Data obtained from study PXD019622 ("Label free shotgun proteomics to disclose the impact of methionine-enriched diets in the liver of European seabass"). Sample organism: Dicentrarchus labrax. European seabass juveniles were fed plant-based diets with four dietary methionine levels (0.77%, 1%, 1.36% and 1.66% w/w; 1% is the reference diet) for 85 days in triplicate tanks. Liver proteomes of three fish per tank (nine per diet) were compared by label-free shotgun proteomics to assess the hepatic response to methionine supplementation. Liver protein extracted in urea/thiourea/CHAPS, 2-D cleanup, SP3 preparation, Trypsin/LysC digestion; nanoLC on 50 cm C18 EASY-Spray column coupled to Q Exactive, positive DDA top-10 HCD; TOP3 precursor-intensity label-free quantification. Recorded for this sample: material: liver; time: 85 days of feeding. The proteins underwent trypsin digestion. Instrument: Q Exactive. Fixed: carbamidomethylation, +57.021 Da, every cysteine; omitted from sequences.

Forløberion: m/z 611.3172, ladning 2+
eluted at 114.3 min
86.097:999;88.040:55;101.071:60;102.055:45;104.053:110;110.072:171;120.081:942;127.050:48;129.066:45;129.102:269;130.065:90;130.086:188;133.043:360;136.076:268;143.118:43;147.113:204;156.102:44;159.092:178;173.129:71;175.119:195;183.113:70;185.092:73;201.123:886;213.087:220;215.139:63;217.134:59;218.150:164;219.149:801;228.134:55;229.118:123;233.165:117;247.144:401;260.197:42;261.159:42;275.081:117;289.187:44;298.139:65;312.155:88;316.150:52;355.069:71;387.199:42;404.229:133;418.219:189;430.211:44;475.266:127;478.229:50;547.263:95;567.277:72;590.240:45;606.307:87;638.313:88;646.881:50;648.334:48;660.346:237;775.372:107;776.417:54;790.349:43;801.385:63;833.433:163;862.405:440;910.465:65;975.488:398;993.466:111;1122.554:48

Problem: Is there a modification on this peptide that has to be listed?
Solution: Modifications to report: none.

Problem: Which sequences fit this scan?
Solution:
  VFLSDLEWGR (prob. 0.99)

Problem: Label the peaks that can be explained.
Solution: imm L/I (86.097), imm D (88.040), imm E (102.055), imm F (120.081), imm W (159.092), internal LS-CO (173.129), y(1) (175.119), internal LS-H2O (183.113), internal LS (201.123), a(2) (219.149), internal DL (229.118), internal FL-CO (233.165), b(2) (247.144), internal FL (261.159), internal LSD-H2O (298.139), internal LSD (316.150), y(3) (418.219), y(4) (547.263), y(5) (660.346), y(6) (775.372), y(7) (862.405), y(8) (975.488), y(9) (1122.554)

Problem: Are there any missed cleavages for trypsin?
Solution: No.

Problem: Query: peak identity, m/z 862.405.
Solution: The peak at m/z 862.405 is assigned to y(7), which represents the last 7 residues (SDLEWGR), charge 1+.